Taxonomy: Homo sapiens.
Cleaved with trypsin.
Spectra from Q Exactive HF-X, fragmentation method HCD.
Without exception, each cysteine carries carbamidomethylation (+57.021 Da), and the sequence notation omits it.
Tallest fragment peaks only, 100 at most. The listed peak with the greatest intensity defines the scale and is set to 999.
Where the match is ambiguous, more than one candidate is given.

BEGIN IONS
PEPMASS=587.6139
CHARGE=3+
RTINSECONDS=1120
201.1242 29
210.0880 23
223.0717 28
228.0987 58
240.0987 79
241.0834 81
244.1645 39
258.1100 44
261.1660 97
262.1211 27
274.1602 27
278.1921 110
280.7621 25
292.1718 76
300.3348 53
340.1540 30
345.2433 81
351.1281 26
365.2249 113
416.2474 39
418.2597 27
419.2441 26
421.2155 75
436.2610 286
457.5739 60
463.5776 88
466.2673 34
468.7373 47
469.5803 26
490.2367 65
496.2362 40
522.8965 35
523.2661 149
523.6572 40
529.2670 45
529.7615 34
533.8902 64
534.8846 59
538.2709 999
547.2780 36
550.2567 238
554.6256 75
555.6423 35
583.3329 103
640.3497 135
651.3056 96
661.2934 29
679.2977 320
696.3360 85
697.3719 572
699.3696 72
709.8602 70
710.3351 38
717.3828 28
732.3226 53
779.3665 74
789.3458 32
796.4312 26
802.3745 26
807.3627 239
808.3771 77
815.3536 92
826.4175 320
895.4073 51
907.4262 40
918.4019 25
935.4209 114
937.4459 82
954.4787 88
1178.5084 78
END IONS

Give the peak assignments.
int(EQ-H2O) (240.10) | int(EQ) (258.11) | y2-NH3 (261.17) | int(GGF) (262.12) | b2-H2O (274.16) | y2 (278.19) | b2 (292.17) | b5++ (340.15) | y3 (365.22) | b3 (421.22) | y4 (436.26) | y9-H2O++ (468.74) | b4 (550.26) | y5 (583.33) | y6 (640.35) | a5 (651.31) | b5-H2O (661.29) | b5 (679.30) | y7 (697.37) | a6 (779.37) | b6-H2O (789.35) | b6 (807.36) | y8 (826.42) | a7 (907.43) | b7-NH3 (918.40) | b7 (935.42) | y9-NH3 (937.45) | y9 (954.48) | b10 (1178.51)

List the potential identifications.
R(+6.02)EEEEQQEGGFASPR(+6.02)
Confidence: 99%